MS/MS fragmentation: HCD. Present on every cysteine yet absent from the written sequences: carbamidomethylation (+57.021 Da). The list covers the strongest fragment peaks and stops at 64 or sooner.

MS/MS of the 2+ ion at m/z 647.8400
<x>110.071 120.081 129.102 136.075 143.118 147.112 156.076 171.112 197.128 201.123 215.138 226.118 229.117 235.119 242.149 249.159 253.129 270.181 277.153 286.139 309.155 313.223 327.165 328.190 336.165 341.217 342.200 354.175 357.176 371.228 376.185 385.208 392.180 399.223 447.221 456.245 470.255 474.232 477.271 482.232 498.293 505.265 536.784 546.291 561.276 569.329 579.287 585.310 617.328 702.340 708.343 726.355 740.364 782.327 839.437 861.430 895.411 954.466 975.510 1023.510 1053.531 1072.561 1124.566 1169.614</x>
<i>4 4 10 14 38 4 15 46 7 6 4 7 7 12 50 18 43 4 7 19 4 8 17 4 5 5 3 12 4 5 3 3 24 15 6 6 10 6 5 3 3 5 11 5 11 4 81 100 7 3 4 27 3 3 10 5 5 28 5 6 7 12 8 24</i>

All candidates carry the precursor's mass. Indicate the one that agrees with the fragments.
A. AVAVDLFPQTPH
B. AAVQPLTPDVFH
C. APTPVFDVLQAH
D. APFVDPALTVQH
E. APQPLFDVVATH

Chosen: A (AVAVDLFPQTPH).

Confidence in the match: high
Interpreted peaks:
110.07,imm. H
120.08,imm. F
143.12,a2
156.08,y1
171.11,b2
201.12,int(DL-CO)
226.12,int(PQ)
229.12,int(DL)
235.12,y2-H2O
242.15,b3
253.13,y2
270.18,int(VAV)
286.14,int(AVD)
309.16,int(PQT-H2O)
313.22,a4
327.17,int(PQT)
336.17,y3-H2O
341.22,b4
354.18,y3
376.19,int(DLF)
385.21,int(VAVD)
399.22,int(AVDL)
456.25,b5
474.23,int(FPQT)
482.23,y4
561.28,y5-H2O
569.33,b6
579.29,y5
708.34,y6-H2O
726.36,y6
839.44,y7
954.47,y8
1053.53,y9
1124.57,y10